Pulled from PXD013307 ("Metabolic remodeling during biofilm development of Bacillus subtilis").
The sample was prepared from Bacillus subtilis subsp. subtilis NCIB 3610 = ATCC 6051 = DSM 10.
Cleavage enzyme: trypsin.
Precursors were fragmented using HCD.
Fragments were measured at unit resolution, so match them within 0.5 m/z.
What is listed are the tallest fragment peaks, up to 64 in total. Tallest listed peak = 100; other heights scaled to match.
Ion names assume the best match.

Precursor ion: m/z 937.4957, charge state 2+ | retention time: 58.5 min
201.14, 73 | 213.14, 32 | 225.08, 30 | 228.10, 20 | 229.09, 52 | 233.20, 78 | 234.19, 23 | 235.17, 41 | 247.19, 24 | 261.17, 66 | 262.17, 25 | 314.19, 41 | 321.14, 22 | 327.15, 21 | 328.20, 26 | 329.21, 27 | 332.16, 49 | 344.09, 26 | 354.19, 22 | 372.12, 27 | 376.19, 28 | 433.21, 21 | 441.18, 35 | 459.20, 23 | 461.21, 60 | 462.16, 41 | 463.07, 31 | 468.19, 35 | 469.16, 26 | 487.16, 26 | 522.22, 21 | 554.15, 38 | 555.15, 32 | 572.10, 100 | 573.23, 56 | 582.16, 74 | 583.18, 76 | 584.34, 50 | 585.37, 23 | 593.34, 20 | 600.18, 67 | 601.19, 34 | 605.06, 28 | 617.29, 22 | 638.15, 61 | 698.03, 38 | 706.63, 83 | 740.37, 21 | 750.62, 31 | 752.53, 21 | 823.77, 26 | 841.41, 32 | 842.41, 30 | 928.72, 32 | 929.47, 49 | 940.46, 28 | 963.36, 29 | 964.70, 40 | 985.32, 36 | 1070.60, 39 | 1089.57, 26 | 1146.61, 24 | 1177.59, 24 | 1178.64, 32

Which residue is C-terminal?
That is arginine (R).

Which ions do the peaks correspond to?
- y4, 522.22
- y5 +A, 593.34
- y8 +QEL, 963.36
- y10 +TI, 1177.59
- y11^2+ +P, 638.15
- y14^2+ +FSH, 823.77
- b2 +DL, 229.09
- b3 +F, 376.19
- b5 +SH, 600.18
- y3-H2O, 433.21
- b5-H2O, 582.16
- a2, 201.14
- y12^2+ or y6, 706.63
- precursor-H2O^2+, 928.72
- b5 iso1, 601.19

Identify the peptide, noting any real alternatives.
DLFSHPTIQELAAYIR
Certainty: high, 99%